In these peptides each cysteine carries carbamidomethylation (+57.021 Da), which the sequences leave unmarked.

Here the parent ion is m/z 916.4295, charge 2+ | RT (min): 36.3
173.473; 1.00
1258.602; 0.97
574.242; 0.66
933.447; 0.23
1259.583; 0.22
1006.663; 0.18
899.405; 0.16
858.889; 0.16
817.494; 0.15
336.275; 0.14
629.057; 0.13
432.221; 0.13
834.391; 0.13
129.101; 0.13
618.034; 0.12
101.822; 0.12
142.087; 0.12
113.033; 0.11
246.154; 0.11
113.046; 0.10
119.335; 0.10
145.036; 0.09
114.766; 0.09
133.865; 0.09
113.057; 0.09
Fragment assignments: y2 = 246.154, y4 = 432.221, y8 = 933.447, y11 = 1258.602, b6 = 574.242, b9 = 899.405
Matches:
- AKGDSDPLDVCEIGEAR, probability 0.90
Molecular formula: C74H122N22O30S; Calculated monoisotopic mass: 1830.8418 Da; Explained intensity: 41%; Bonds covered: 4 of 16; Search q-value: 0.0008; Protein match: Inorganic pyrophosphatase (ipp1, B6K0W1); Residues: 114-130; Protein's organism: Schizosaccharomyces japonicus; Observed mass: 1830.844 Da; Order not shown by the fragments: A1-D6, P7-D9, V10-I13, G14-E15, A16-R17

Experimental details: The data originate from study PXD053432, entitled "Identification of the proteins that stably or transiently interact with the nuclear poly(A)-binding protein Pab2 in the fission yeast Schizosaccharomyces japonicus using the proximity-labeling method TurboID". The sample analysed here came from Schizosaccharomyces japonicus. The sample: material: vegetative cells; genotype: parental strain (untagged); treatment: no bait (parental control); extract: streptavidin enrichment of biotinylated proteins. Cleavage enzyme: trypsin. Instrument: Orbitrap Fusion (fragmentation by HCD).